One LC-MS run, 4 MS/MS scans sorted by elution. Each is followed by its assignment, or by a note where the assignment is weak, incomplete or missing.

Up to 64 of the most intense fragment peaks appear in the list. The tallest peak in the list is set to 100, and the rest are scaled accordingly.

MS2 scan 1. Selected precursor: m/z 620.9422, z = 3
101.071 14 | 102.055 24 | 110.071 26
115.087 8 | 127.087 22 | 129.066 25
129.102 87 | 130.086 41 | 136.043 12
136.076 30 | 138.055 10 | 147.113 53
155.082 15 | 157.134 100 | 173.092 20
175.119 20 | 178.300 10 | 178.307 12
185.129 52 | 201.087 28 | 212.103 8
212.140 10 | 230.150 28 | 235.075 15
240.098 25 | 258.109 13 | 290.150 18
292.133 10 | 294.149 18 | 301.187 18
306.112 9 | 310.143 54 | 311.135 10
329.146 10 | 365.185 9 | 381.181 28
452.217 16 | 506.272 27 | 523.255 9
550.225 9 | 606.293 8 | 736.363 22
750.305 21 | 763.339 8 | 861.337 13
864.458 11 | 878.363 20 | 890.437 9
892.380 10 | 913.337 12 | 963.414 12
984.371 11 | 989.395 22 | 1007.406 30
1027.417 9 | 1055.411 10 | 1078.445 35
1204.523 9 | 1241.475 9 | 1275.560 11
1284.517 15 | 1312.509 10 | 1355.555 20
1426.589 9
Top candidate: LAEQAERYDDM(ox)AAAM(diox)K (possible, 40%); or another sequence or form (possible, 60%)
Measured neutral mass: 1859.805 Da
What each peak is: 157.134 (a2); 129.102 (y1-H2O); 310.143 (y2); 147.113 (y1); 185.129 (b2); 130.086 (y1-NH3); 136.076 (imm. Y); 381.181 (y3); 102.055 (imm. E); 452.217 (y4); 101.071 (imm. Q); 329.146 (internal AEQ); 311.135 (internal AEQ-H2O); 292.133 (y2-H2O); 523.255 (y5); 306.112 (internal AAM(diox)); 550.225 (internal RYDD); 606.293 (y6-CH4SO)

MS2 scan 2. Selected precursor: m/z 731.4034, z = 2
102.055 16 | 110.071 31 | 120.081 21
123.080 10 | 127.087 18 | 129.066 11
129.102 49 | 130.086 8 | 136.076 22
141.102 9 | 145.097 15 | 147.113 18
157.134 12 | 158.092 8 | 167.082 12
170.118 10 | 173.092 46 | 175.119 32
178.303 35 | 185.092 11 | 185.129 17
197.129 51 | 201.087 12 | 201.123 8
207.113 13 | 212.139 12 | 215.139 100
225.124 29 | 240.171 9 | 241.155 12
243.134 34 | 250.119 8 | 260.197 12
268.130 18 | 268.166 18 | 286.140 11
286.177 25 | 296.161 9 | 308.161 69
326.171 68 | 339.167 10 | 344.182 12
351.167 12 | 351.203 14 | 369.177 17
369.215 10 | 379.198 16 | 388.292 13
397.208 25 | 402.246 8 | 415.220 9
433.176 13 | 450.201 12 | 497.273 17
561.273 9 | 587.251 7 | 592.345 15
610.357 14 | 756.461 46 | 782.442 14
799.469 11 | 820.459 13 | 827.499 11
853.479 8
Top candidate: unassigned
Measured neutral mass: 1460.792 Da

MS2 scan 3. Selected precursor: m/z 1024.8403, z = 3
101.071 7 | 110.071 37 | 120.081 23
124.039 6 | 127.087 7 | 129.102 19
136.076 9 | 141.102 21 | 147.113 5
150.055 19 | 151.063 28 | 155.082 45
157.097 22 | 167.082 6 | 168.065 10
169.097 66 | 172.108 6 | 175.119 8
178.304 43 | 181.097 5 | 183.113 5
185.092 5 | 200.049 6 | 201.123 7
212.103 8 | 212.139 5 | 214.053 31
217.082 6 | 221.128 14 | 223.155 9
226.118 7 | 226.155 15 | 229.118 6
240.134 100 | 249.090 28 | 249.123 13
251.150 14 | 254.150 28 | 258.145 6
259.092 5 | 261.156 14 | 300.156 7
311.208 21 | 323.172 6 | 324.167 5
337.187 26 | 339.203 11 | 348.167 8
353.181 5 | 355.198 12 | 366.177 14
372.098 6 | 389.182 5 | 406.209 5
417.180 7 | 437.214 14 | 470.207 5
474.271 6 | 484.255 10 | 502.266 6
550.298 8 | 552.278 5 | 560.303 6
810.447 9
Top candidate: TM(ox)PAAVPGVTFLSGGQSEEEASVHLDAINK selected as M+1 (possible, 60%); or another sequence or form (possible, 40%)
Measured neutral mass: 3071.499 Da (M+1 peak)
What each peak is: 110.071 (imm. H); 249.090 (b2); 120.081 (imm. F); 129.102 (y1-H2O); 261.156 (y2); 810.447 (y7); 101.071 (imm. Q); 417.180 (b4); 560.303 (y5); 389.182 (a4); 147.113 (y1); 185.092 (b2-CH4SO); 353.181 (b4-CH4SO); 470.207 (b5-H2O)

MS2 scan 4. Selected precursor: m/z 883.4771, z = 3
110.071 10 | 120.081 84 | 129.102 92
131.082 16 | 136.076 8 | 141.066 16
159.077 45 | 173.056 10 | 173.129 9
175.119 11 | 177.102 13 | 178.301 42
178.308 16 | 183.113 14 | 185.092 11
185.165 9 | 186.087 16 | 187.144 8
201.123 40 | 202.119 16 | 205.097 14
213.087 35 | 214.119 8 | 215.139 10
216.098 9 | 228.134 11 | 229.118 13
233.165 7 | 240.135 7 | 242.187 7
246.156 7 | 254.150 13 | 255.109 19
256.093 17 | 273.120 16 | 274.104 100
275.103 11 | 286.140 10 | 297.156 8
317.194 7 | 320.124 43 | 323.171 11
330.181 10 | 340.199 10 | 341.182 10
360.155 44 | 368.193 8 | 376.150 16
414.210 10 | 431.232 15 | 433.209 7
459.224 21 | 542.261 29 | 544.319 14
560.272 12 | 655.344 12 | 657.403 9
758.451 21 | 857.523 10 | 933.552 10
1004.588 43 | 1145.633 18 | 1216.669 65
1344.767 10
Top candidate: TGDIDGFLVGGASLKPDFVTIINARA selected as M+1 (probable, 90%)
Monoisotopic mass: 2646.4017 Da; Measured neutral mass: 2647.409 Da (M+1 peak); Order not fixed by the main ion series: T1-G2, I4-L14, P16-D17, R25-A26
What each peak is: 274.104 (b3); 120.081 (imm. F); 1216.669 (y11); 159.077 (b2); 360.155 (internal PDF); 320.124 (internal DGF); 1004.588 (y9); 758.451 (y7); 459.224 (internal PDFV); 256.093 (b3-H2O); 141.066 (b2-H2O); 131.082 (a2); 186.087 (internal GGA); 273.120 (internal GGAS); 431.232 (y4); 544.319 (y5); 560.272 (internal PDFVT); 286.140 (internal GDI); 341.182 (internal KPD); 1344.767 (y12); 414.210 (y4-NH3); 857.523 (y8); 657.403 (y6); 216.098 (internal GAS); 214.119 (internal VGG); 433.209 (internal IDGF); 246.156 (y2); 317.194 (y3)

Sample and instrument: Derived from Scylla paramamosain. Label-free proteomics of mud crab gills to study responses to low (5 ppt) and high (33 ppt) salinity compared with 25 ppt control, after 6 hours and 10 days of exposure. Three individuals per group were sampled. Protein digestion was performed with trypsin. Note that the data were acquired on Orbitrap Fusion Lumos with HCD fragmentation.